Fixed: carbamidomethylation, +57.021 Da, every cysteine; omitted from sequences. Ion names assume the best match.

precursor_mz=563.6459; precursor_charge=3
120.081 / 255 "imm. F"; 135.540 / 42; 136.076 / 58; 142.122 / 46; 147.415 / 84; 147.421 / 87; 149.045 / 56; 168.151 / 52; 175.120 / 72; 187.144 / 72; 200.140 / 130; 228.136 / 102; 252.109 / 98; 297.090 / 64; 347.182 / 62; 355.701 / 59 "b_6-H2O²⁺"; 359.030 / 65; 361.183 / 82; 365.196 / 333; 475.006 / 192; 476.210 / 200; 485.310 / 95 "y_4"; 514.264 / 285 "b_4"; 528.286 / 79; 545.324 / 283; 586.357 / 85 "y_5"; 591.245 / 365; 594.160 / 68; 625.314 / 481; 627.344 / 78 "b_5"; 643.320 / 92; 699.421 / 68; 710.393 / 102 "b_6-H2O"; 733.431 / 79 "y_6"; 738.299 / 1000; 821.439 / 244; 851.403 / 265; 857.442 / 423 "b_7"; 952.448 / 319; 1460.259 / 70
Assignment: RDLELTEVFTPLQK
Match probability: 0.90
PTMs: none | Chemical formula: C76H125N19O24 | Calculated mass: 1687.9145 Da | Precursor error: +0.8 ppm | Intensity explained: 22% | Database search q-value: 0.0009 | Observed mass: 1687.916 Da | Order not shown by the fragments: R1-E4, T6-E7, P11-K14

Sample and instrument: The study's record names Spodoptera frugiperda and Trichoplusia ni. The sample: strain: High Five; material: cells; extract: tryptic peptides, high pH reversed-phase prefractionated; method: MaxQuant Andromeda peak list, HCD FTMS. Protease used: trypsin. Note that fragments of known charge are reported as if singly charged.